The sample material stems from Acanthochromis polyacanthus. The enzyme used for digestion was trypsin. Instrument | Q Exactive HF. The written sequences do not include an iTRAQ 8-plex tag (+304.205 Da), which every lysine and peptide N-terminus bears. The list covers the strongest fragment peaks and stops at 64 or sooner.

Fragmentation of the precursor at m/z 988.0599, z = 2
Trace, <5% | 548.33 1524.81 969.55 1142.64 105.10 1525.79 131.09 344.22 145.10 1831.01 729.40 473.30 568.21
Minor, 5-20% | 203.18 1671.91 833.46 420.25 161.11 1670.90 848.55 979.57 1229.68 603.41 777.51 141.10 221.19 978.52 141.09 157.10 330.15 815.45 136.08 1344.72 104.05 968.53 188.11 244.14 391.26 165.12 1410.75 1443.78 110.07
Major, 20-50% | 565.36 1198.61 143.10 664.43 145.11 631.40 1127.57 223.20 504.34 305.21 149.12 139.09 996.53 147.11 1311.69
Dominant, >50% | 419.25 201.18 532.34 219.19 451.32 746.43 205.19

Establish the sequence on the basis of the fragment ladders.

A neutral mass of 1974.105 Da follows from the precursor at m/z 988.0599 with charge 2+.

y-ion ladder, read starting at the C-terminus, from H2O plus a proton (19.018):
y1 451.32: +432.30 = K(+304.21)
y2 565.36: +114.04 = N
y3 664.43: +99.07 = V
y4 777.51: +113.08 = L/I
y5 848.55: +71.04 = A
y7 1142.64: +294.09 = a gap consistent with F + M(+15.99), or M + Y, or M(+15.99) + M(+15.99)
y8 1229.68: +87.04 = S
y10 1443.78: +214.10 = a gap consistent with D + V
The whole peptide (MH+) lies 531.33 above the last y ion, matching a gap consistent with A + R, or L/I + N, or Q + V, after taking off the terminal +304.21

b ions in order from the N-terminus, measured from a proton (1.007):
b1 419.25: +418.24 = N with the terminal +304.21
b2 532.34: +113.09 = L/I
b3 631.40: +99.06 = V
b4 746.43: +115.03 = D
b5 833.46: +87.03 = S
b6 996.53: +163.07 = Y
b7 1127.57: +131.04 = M
b8 1198.61: +71.04 = A
b9 1311.69: +113.08 = L/I
b10 1410.75: +99.06 = V
b11 1524.81: +114.06 = N
Subtract the last b ion from the whole peptide (MH+, less water): 432.29 = K(+304.21)

Matched peptide: NLVDSYMAIVNK. Calculated mass: 1974.107 Da. Note that the steps do not separate L from I.

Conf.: 0.99
Annotation: y1 at 451.32; y2 at 565.36; y3 at 664.43; y4 at 777.51; y5 at 848.55; y7 at 1142.64; y8 at 1229.68; y10 at 1443.78; b1 at 419.25; b2 at 532.34; b3 at 631.40; b4 at 746.43; b5 at 833.46; b6 at 996.53; b7 at 1127.57; b8 at 1198.61; b9 at 1311.69; b10 at 1410.75; b11 at 1524.81; y2-NH3 at 548.33; b4-NH3 at 729.40; b5-H2O at 815.45; b6-H2O at 978.52; a1 at 391.26; a2 at 504.34; a3 at 603.41; a6 at 968.53; immonium M at 104.05; immonium Y at 136.08; cleaved tag at 305.21